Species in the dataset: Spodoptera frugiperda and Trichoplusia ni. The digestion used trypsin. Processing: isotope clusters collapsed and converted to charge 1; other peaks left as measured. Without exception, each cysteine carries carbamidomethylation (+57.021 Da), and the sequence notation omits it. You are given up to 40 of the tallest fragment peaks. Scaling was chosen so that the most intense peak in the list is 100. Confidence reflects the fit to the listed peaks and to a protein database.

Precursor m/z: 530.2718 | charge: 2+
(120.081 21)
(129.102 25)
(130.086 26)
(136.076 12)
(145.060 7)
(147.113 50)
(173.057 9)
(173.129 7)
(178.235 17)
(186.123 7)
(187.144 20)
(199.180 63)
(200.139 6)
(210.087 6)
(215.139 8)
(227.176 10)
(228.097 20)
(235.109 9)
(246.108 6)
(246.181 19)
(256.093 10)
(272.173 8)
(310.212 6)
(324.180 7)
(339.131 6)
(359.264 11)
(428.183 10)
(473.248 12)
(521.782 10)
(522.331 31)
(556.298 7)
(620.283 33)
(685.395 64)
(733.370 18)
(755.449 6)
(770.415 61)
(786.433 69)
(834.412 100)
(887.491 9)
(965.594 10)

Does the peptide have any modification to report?
No reportable modification.

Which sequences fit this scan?
* DGTTYYLVK 0.99

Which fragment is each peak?
y1 at 147.113 | y2 at 246.181 | y3 at 359.264 | y4 at 522.331 | y5 at 685.395 | y6 at 786.433 | y7 at 887.491 | b2 at 173.057 | y1-H2O at 129.102 | y1-NH3 at 130.086 | b3-H2O at 256.093 | a2 at 145.060 | a3 at 246.108 | int(TYY) at 428.183 | immonium Y at 136.076

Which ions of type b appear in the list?
b2.

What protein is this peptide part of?
Chromodomain-helicase-DNA-binding protein Mi-2 homolog isoform X1 (LOC118266664, A0A2H1WZF7, Spodoptera frugiperda), residues 617 to 625 (shared; other genes: 1).

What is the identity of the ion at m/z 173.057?
The identity of the m/z 173.057 peak is b2: the first 2 residues (DG), charge 1+.